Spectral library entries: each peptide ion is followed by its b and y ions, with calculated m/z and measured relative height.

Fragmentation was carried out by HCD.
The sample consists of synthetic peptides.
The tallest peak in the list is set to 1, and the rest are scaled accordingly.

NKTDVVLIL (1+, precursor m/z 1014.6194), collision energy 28
883.52 [1.000] b_8+, 770.44 [0.800] b_7+, 657.36 [0.520] b_6+, 558.29 [0.320] b_5+,
243.15 [0.100] b_2+, 459.22 [0.100] b_4+, 344.19 [0.030] b_3+

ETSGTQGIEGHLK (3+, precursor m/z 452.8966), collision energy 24
563.80 [1.000] y_11++, 583.32 [0.782] y_5+, 520.28 [0.655] y_10++, 753.43 [0.552] y_7+,
441.25 [0.345] y_8++, 491.77 [0.322] y_9++, 454.28 [0.299] y_4+, 377.22 [0.241] y_7++,
696.40 [0.115] y_6+, 147.11 [0.092] y_1+, 260.20 [0.092] y_2+, 292.16 [0.069] y_5++,
614.32 [0.069] y_12++, 231.10 [0.057] b_2+, 661.28 [0.057] b_7+, 881.48 [0.057] y_8+,
348.71 [0.046] y_6++, 397.26 [0.046] y_3+, 227.64 [0.034] y_4++

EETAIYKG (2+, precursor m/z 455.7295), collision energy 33
204.13 [1.000] y_2+, 367.20 [0.910] y_3+, 480.28 [0.500] y_4+, 551.32 [0.380] y_5+,
652.37 [0.280] y_6+, 259.09 [0.170] b_2+, 326.69 [0.030] y_6++, 431.18 [0.030] b_4+,
781.41 [0.030] y_7+, 360.14 [0.020] b_3+

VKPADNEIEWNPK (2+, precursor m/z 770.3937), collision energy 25
656.81 [1.000] y_11++, 1312.62 [0.410] y_11+, 228.17 [0.140] b_2+, 720.86 [0.090] y_12++,
244.17 [0.070] y_2+, 1029.50 [0.050] y_8+, 511.29 [0.040] b_5+, 1296.62 [0.040] b_11+,
358.21 [0.030] y_3+, 544.29 [0.030] y_4+, 1144.53 [0.030] y_9+, 673.33 [0.020] y_5+,
786.41 [0.020] y_6+, 996.50 [0.020] b_9+, 1215.56 [0.020] y_10+

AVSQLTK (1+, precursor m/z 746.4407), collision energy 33
576.34 [1.000] y_5+, 171.11 [0.780] b_2+, 361.24 [0.770] y_3+, 386.20 [0.660] b_4+,
248.16 [0.580] y_2+, 499.29 [0.450] b_5+, 258.14 [0.260] b_3+, 489.30 [0.210] y_4+,
147.11 [0.170] y_1+, 600.34 [0.140] b_6+, 675.40 [0.090] y_6+

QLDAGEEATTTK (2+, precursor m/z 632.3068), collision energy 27
836.40 [1.000] y_8+, 1022.46 [0.810] y_10+, 650.34 [0.450] y_6+, 907.44 [0.340] y_9+,
242.15 [0.280] b_2+, 521.29 [0.270] y_5+, 779.38 [0.250] y_7+, 450.26 [0.190] y_4+,
349.21 [0.170] y_3+, 248.16 [0.130] y_2+, 357.18 [0.110] b_3+, 147.11 [0.080] y_1+,
1135.55 [0.070] y_11+, 428.21 [0.060] b_4+, 454.22 [0.060] y_9++, 511.74 [0.050] y_10++,
418.70 [0.020] y_8++, 568.28 [0.020] y_11++

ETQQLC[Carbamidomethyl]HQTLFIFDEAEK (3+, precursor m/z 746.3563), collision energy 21
998.48 [1.000] y_8+, 738.33 [0.990] y_6+, 851.41 [0.620] y_7+, 819.39 [0.340] y_13++,
620.29 [0.310] b_10++, 693.83 [0.280] b_11++, 563.75 [0.250] b_9++, 939.96 [0.190] y_15++,
875.93 [0.170] y_14++, 499.75 [0.160] y_8++, 1111.57 [0.150] y_9+, 147.11 [0.130] y_1+,
1003.99 [0.130] y_16++, 426.21 [0.120] y_7++, 591.26 [0.120] y_5+, 750.37 [0.120] b_12++,
1239.58 [0.110] b_10+, 606.81 [0.090] y_10++, 476.24 [0.070] y_4+, 556.29 [0.060] y_9++,
231.10 [0.050] b_2+, 513.23 [0.050] b_8++